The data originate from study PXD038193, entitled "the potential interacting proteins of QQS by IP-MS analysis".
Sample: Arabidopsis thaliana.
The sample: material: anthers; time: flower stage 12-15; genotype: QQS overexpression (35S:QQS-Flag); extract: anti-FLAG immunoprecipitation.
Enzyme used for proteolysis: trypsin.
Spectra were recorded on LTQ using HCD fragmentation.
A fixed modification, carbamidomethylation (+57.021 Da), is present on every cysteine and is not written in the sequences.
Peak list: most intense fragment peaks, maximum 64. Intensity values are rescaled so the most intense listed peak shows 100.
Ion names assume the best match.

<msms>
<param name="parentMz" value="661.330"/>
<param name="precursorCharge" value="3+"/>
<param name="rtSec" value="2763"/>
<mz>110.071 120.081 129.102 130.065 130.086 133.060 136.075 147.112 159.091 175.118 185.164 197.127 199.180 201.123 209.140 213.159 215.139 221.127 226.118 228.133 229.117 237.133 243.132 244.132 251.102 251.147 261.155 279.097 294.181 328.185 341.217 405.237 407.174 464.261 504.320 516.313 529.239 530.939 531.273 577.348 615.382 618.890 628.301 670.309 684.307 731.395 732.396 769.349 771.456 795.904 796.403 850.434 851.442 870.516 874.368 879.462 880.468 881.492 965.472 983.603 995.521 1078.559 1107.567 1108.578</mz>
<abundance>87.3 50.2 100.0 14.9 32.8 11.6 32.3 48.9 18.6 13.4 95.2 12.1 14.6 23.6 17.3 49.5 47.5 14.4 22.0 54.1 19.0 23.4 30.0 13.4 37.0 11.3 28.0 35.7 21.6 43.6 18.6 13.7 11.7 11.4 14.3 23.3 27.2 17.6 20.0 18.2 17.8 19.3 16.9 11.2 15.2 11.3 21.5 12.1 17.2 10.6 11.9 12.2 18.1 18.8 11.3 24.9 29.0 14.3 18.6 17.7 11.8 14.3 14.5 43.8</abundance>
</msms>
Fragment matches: 147.112 is y1, 261.155 is y2, 516.313 is y5, 615.382 is y6, 405.237 is y8^2+, 995.521 is y10, 795.904 is y15^2+, 530.939 is y15^3+, 279.097 is b2, 529.239 is b4, 628.301 is b5, 874.368 is b7, 684.307 is b12^2+, 769.349 is b14^2+, 129.102 is y1-H2O, 130.086 is y1-NH3, 244.132 is y2-NH3, 251.102 is a2, 110.071 is imm H, 136.075 is imm Y, 531.273 is y15^3+ M+1, 796.403 is y15^2+ M+1
Best candidate: DYIHVMDLADGHVAALNK - 99%
PTMs: none; Molecular formula: C87H136N24O27S; Calculated mass: 1980.9727 Da; Bond coverage: 12 of 17; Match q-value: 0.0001; Protein: Bifunctional UDP-glucose 4-epimerase and UDP-xylose 4-epimerase 3 (UGE3, Q8LDN8); Measured neutral mass: 1980.968 Da